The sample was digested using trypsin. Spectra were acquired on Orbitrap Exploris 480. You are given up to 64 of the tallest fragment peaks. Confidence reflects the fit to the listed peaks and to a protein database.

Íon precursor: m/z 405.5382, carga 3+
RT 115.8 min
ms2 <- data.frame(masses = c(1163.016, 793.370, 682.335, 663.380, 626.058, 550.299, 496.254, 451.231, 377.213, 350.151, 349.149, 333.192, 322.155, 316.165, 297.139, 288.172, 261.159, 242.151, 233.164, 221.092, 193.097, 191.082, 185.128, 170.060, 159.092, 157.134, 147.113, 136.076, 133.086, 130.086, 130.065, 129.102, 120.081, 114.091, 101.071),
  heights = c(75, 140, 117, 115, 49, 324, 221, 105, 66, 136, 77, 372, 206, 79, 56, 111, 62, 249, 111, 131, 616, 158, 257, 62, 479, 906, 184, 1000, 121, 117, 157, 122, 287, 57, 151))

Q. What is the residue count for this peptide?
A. It contains 9 residues.

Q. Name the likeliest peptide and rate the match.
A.
1. AIGYQWYWK 0.99

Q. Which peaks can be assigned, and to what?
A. {"imm Q": 101.07, "y1-H2O": 129.10, "y1-NH3": 130.09, "imm Y": 136.08, "y1": 147.11, "a2": 157.13, "imm W": 159.09, "b2": 185.13, "internal-GY-CO": 193.10, "internal-GY": 221.09, "b3": 242.15, "y2-NH3": 316.17, "internal-WY-CO": 322.16, "y2": 333.19, "internal-GYQ": 349.15, "internal-WY": 350.15, "y3": 496.25, "y4": 682.34, "y5-NH3": 793.37}